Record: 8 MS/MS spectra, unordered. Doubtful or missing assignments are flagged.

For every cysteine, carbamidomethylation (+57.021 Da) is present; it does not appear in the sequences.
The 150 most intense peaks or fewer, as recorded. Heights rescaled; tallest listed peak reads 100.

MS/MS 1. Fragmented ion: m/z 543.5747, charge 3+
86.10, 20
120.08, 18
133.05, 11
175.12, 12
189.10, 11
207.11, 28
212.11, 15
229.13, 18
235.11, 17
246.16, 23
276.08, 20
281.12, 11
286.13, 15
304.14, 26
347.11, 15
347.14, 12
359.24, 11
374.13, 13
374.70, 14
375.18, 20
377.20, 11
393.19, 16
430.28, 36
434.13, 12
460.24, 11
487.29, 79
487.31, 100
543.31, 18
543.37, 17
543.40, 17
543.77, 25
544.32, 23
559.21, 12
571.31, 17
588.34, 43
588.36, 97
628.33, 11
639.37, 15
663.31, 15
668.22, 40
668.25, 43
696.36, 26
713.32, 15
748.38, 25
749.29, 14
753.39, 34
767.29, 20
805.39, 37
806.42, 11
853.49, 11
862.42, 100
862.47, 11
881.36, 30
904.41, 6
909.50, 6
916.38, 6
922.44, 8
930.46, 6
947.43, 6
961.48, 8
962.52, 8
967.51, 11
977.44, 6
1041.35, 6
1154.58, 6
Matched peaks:
86.10  immonium L/I
120.08  immonium F
175.12  y1
207.11  a2
229.13  y2-NH3
235.11  b2
304.14  b3-H2O
347.11  internal-ACD
359.24  y3
430.28  y4
487.31  y5
571.31  y6-NH3
588.36  y6
748.38  y7
749.29  b7-H2O
767.29  b7
805.39  y8
862.42  y9
881.36  b9
961.48  y10
Top candidate: FSSACDVGGCTGALAR
Probability correct: 99%
Molecular formula: C65H105N21O24S2; Species: Homo sapiens; Stretches of unproven order: F1-S2, S3-D6, L14-A15

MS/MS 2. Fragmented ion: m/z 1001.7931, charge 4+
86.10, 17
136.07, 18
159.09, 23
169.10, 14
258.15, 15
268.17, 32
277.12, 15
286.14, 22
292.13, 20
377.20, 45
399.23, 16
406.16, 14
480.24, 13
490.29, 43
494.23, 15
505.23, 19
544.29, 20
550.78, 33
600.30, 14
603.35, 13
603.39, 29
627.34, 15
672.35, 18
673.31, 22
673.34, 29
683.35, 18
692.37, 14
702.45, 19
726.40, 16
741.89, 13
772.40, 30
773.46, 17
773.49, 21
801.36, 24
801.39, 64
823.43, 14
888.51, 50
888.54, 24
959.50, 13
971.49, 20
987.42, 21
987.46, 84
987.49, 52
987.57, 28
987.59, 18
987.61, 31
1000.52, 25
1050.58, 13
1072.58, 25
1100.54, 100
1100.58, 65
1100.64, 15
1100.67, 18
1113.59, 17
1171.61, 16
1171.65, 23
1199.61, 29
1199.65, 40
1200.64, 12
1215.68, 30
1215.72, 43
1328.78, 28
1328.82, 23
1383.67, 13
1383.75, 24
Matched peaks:
86.10  immonium L/I
159.09  immonium W
258.15  y2-H2O
268.17  internal-PAV
292.13  internal-GAY
377.20  y3
406.16  internal-FEE
490.29  y4
494.23  b8++
505.23  internal-VFEE
550.78  b9++
600.30  b10++
702.45  y6
741.89  b13-H2O++
773.49  y7
801.36  b7
888.51  y8
987.46  b8
987.57  y9
1050.58  y19++
1100.54  b9
1100.64  y10
1199.61  b10
1215.68  y11
1328.78  y12
1383.67  b12-H2O
Top candidate: ERVTGEEWLVTTVGAYLPAVFEEVLDLVDAVILTEK
Probability correct: 90%
Molecular formula: C184H291N41O58; Species: Homo sapiens; Stretches of unproven order: E1-E7, T11-L17, P18-V24, V31-I32, T34-K36

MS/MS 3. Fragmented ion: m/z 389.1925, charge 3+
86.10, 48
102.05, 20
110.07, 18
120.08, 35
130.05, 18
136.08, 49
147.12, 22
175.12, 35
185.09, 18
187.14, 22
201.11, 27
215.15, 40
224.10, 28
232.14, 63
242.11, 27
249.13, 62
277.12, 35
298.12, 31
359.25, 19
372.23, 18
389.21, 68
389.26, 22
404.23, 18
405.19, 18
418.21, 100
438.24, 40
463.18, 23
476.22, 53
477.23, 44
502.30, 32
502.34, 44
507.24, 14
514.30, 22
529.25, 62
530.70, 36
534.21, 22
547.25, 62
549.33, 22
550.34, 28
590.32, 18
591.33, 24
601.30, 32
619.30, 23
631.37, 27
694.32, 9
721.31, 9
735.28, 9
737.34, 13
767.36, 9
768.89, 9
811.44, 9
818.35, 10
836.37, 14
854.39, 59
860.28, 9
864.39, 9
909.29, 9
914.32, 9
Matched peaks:
86.10  immonium L/I
102.05  immonium E
136.08  immonium Y
187.14  a2
224.10  internal-PSG-H2O
232.14  y2
242.11  internal-PSG
418.21  y3
438.24  b5-H2O
476.22  y8++
529.25  y4-H2O
534.21  internal-PSGYE
547.25  y4
601.30  b6-H2O
619.30  b6
836.37  y7-H2O
854.39  y7
Top candidate: LTPSGYEWGR
Probability correct: 95%
Molecular formula: C53H76N14O16; Species: Homo sapiens; Stretches of unproven order: L1-T2, S4-Y6, G9-R10

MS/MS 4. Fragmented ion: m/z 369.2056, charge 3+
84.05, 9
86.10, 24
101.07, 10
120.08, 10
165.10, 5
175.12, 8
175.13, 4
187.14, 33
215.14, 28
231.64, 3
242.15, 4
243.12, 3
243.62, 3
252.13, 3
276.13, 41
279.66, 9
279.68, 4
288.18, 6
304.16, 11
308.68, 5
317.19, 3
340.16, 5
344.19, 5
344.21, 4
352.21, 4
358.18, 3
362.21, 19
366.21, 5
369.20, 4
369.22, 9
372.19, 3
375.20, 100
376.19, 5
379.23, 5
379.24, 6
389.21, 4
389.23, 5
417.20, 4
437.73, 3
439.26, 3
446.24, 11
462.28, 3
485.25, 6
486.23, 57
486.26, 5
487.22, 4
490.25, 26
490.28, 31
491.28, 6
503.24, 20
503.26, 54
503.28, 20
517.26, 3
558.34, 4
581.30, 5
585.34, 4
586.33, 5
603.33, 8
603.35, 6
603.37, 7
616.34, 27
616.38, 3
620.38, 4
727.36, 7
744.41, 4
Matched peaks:
84.05  immonium E-H2O
86.10  immonium L/I
101.07  immonium Q
120.08  immonium F
175.12  y1
187.14  a2
215.14  b2
243.62  y4-NH3++
252.13  y4++
276.13  internal-FQ
304.16  y2
308.68  y5++
344.19  b3-H2O
362.21  b3
375.20  y3
437.73  y7-NH3++
446.24  y7++
462.28  a4
485.25  y4-H2O
486.23  y4-NH3
490.28  b4
491.28  b4 isotope
503.26  y4
585.34  b5-H2O
586.33  b5-NH3
603.35  b5
616.34  y5
727.36  y6-NH3
744.41  y6
Top candidate: TLFQIQAER
Probability correct: 99%
Molecular formula: C49H80N14O15; Species: Homo sapiens; Stretches of unproven order: T1-L2

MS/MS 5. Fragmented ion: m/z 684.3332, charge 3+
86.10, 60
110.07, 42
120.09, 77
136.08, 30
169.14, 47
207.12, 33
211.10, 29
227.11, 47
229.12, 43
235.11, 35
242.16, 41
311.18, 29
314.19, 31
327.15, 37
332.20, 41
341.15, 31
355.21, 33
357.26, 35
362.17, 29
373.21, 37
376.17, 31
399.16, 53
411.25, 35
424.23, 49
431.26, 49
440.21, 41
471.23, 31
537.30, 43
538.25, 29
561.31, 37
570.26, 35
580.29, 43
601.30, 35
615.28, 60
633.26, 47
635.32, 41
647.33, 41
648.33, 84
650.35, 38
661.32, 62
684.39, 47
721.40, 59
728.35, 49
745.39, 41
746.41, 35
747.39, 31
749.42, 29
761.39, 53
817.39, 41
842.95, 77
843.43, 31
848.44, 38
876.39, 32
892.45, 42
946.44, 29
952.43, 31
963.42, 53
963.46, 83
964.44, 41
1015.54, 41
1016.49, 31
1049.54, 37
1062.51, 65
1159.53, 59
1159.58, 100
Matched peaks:
86.10  immonium L/I
314.19  y3-H2O
431.26  y4
580.29  y11++
633.26  b5-H2O
635.32  y12-H2O++
647.33  y6
761.39  y7
963.42  y9
1062.51  y10
1159.58  y11
Top candidate: ETWFSLQPVDSNSEVQGK
Probability correct: 90%
Molecular formula: C90H135N23O32; Species: Homo sapiens; Stretches of unproven order: E1-Q7, D10-S11, S13-E14, V15-K18

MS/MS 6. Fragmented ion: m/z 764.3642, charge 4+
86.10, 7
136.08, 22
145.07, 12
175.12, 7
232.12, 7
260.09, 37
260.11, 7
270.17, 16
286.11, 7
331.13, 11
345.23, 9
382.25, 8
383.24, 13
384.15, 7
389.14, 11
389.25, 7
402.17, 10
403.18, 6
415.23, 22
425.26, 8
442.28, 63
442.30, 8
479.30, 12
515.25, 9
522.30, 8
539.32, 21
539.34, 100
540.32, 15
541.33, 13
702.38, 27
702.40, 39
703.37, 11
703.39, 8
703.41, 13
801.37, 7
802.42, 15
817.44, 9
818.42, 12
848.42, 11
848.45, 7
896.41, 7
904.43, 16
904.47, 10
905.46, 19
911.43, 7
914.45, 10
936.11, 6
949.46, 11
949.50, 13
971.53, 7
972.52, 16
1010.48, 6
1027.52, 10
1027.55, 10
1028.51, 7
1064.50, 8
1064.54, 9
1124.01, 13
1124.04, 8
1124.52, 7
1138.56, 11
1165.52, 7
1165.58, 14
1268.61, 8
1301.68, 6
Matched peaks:
86.10  immonium L/I
136.08  immonium Y
145.07  b2
175.12  y1
260.09  b3
270.17  y5++
331.13  b4
345.23  y3
382.25  internal-VPGK
402.17  b5
425.26  y4-NH3
442.28  y4
515.25  b6
539.34  y5
702.40  y6
703.41  y6 isotope
Top candidate: SGDAAIVEM[Oxidation]VPGKPM[Oxidation]CVESFSQYPPLGR
Probability correct: 70%
Runners-up: SGDAAIVEMVP[Oxidation]GKPM[Oxidation]CVESFSQYPPLGR [10%]; SGDAAIVEM[Oxidation]VP[Oxidation]GKPMCVESFSQYPPLGR [10%]
Positional isomers that this scan does not fully resolve.
Species: Homo sapiens

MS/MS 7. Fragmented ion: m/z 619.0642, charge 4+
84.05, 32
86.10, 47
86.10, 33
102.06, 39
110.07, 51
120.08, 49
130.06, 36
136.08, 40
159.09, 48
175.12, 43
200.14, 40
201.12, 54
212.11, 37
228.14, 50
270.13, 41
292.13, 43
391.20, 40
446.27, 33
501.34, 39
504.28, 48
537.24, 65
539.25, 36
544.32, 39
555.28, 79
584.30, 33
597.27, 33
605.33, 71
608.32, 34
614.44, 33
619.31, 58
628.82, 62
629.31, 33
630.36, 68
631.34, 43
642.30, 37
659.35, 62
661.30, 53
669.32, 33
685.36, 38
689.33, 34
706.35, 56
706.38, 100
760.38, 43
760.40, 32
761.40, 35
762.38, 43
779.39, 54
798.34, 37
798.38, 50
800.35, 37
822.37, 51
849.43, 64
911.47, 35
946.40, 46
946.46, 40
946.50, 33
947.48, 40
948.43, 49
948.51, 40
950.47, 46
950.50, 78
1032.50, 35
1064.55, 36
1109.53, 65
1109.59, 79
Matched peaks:
84.05  immonium E-H2O
86.10  immonium L/I
102.06  a1
110.07  immonium H
120.08  immonium F
136.08  immonium Y
175.12  y1
391.20  y3
504.28  y4
605.33  y5
706.38  y6
762.38  b14++
849.43  b7-H2O
948.51  b8-H2O
950.50  y8
1064.55  y9
Top candidate: EYQPHVIVSTTGPNPFTTLTDR
Probability correct: 90%
Molecular formula: C110H169N29O36; Species: Homo sapiens; Stretches of unproven order: E1-P13, P15-F16, T20-D21

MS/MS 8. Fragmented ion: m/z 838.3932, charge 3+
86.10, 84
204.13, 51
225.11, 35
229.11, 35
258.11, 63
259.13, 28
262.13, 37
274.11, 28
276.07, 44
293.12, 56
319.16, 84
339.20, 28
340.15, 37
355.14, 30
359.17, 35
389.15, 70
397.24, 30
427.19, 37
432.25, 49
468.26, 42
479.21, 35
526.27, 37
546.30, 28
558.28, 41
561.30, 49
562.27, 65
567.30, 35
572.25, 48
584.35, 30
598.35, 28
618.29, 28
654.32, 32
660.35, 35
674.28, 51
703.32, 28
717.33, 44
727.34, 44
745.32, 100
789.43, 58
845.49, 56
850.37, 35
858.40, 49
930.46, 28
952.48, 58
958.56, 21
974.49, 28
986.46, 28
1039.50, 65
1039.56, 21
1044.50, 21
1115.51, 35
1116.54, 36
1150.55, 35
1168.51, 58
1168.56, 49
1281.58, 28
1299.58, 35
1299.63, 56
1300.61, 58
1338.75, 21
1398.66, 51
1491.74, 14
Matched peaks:
86.10  immonium L/I
204.13  y2
258.11  internal-GEA
319.16  y3
389.15  b3
432.25  y4
561.30  y5
660.35  y6
674.28  b6
717.33  a7
745.32  b7
858.40  b8
952.48  y8
986.46  b9
1039.50  y9
1115.51  b10
1150.55  y10-H2O
1168.56  y10
1281.58  y11-H2O
1299.58  y11
1398.66  y12
Top candidate: LCDVGEAIQEVMESYEVEIDGK
Probability correct: 99%
Molecular formula: C106H169N25O41S2; Species: Homo sapiens; Stretches of unproven order: L1-D3, V4-E6, Y15-E16, G21-K22

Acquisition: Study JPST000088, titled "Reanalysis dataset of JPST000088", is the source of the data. This sample is of Homo sapiens origin. Human dermal fibroblast proteome digested, analysed without prefractionation on a two-meter-long monolithic silica C18 capillary column coupled to a TripleTOF 5600; searched with ProteinPilot, X!Tandem and Comet at 1% FDR. Proteins were proteolysed with trypsin. Spectrometer: TripleTOF 5600.